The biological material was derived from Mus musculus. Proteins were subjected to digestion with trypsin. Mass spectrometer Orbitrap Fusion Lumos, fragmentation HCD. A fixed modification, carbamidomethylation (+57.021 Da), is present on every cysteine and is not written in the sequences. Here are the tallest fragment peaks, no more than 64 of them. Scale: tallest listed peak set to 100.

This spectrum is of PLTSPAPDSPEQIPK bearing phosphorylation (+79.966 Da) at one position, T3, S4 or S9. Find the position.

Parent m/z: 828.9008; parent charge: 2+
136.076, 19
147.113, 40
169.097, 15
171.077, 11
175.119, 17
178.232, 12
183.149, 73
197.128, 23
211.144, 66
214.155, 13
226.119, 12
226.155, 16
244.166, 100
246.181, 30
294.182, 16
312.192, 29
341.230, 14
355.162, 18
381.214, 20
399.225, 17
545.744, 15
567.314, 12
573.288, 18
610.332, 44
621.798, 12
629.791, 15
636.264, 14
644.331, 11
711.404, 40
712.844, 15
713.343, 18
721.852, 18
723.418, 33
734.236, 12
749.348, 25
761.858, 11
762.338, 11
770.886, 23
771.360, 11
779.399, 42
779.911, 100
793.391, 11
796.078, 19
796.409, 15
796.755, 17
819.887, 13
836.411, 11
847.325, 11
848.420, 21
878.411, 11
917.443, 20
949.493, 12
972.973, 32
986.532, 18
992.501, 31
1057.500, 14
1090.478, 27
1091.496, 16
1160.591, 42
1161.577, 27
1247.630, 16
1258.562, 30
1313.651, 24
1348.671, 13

For b8 at 779.399, y9 at 1090.478 and y11 at 1258.562, S9 gives a match and placement on S4 gives none. Judged by b3 at 312.192, b8 at 779.399 and y11 at 1258.562, the fit is to S9 and not to T3. The site turns out to be S9: PLTSPAPDS[Phospho]PEQIPK.

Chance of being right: 99%
Annotation:
147.113  y1
244.166  y2
711.404  y6
878.411  y7
1090.478  y9
545.744  y9^2
1258.562  y11
629.791  y11^2
211.144  b2
312.192  b3
399.225  b4
567.314  b6
779.399  b8
226.155  y2-18
992.501  y9-98
1160.591  y11-98
1247.630  y12-98
1348.671  y13-98
771.360  y14-18^2
294.182  b3-18
381.214  b4-18
848.420  b9-98
183.149  a2
779.911  precursor-98^2
819.887  precursor-18^2
169.097  int. PA
355.162  int. PEQ
734.236  int. PDS[Phospho]PEQ